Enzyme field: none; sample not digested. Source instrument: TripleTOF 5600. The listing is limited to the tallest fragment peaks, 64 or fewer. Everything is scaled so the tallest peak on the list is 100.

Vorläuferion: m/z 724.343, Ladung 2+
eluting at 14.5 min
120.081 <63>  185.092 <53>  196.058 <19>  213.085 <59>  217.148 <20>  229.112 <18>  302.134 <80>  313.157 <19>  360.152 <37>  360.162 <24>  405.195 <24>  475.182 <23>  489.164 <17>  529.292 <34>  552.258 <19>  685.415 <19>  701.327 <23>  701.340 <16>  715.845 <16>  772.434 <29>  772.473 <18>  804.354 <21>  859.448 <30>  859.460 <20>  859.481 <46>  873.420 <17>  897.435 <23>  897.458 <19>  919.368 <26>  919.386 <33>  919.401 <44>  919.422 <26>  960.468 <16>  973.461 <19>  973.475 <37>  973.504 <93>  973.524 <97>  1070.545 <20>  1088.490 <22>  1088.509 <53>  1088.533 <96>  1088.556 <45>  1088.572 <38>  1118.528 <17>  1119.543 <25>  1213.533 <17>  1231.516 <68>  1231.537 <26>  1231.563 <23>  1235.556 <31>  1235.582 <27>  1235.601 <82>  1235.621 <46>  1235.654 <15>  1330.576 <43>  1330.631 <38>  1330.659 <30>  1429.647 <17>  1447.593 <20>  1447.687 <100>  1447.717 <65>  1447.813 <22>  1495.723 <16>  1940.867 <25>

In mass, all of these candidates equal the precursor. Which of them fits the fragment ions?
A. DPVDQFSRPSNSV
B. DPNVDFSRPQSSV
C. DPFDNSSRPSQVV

It is C, DPFDNSSRPSQVV.

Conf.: high, 99%
Explained peaks:
mz,ion
120.08,imm(F)
185.09,a2
213.09,b2
360.15,b3
475.18,b4
529.29,y5
715.85,prec-NH3++
772.43,y7
859.46,y8
919.39,b8
973.50,y9
1088.53,y10
1213.53,b11-H2O
1231.54,b11
1235.60,y11
1330.58,b12